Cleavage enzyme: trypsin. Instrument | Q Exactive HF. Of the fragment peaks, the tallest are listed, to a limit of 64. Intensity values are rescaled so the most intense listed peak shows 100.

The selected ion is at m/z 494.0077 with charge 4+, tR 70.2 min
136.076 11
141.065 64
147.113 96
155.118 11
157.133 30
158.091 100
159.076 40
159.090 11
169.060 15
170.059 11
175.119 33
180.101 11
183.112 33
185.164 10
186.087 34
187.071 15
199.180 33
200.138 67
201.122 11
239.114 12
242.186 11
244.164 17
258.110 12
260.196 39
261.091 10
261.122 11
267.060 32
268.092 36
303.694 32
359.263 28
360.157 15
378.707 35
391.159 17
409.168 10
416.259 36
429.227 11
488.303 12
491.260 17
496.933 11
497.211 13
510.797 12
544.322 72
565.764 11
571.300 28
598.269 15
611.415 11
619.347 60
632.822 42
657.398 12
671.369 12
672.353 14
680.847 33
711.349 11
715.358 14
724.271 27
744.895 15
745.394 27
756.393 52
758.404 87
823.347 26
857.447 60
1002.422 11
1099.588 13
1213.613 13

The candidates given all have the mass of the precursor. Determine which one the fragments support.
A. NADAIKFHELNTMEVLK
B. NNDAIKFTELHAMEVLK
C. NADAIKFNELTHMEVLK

Candidate C: NADAIKFNELTHMEVLK. Matches among the b and y ions: 10 for A, 5 for B and 15 for C.

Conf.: firm, 99%
Peak annotations:
- a2, 158.091
- y1, 147.113
- y7, 857.447
- y5, 619.347
- y6, 756.393
- y2, 260.196
- y6^2+, 378.707
- b2, 186.087
- y11^2+, 680.847
- y3, 359.263
- internal FNE, 391.159
- b2-17, 169.060
- internal MEV, 360.157
- y12^2+, 744.895
- y10, 1213.613
- y9, 1099.588
- y4, 488.303
- internal ADA, 258.110
- y2-18, 242.186
- y7^2+, 429.227
- y12^3+, 496.933